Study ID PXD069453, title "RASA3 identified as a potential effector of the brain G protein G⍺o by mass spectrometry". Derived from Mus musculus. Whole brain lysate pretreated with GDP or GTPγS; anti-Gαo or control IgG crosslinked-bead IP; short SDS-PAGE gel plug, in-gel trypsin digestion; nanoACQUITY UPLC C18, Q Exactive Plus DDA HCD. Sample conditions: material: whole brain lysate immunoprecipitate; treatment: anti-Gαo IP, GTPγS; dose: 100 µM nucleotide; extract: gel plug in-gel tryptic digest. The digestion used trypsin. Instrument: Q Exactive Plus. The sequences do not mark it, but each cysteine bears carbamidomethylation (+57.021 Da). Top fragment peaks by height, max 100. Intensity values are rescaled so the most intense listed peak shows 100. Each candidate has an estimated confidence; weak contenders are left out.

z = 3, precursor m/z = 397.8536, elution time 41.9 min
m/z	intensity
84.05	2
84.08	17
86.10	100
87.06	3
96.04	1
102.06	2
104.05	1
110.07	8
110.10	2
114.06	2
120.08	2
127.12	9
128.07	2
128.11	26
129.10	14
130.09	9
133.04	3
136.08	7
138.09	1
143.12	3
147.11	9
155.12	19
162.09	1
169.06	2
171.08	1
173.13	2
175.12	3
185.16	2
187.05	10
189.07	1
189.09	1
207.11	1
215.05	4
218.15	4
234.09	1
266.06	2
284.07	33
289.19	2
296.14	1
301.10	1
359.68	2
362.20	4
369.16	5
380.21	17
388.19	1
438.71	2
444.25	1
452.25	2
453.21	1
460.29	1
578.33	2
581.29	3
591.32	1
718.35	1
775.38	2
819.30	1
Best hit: [Acetyl]-LCTGHEYAAK, 0.75
Neutral mass: 1190.539 Da
Matched peaks: {"86.10": "imm(L/I)", "128.11": "a1", "84.08": "imm(K-NH3)", "129.10": "y1-H2O", "147.11": "y1", "130.09": "y1-NH3", "110.07": "imm(H)", "136.08": "imm(Y)", "218.15": "y2", "581.29": "y5", "133.04": "imm(C(cam))", "102.06": "imm(E)", "775.38": "y7", "452.25": "y4", "84.05": "imm(E-H2O)", "359.68": "y6^2", "289.19": "y3", "438.71": "y8^2", "388.19": "y7^2", "718.35": "y6", "296.14": "internal-TGH"}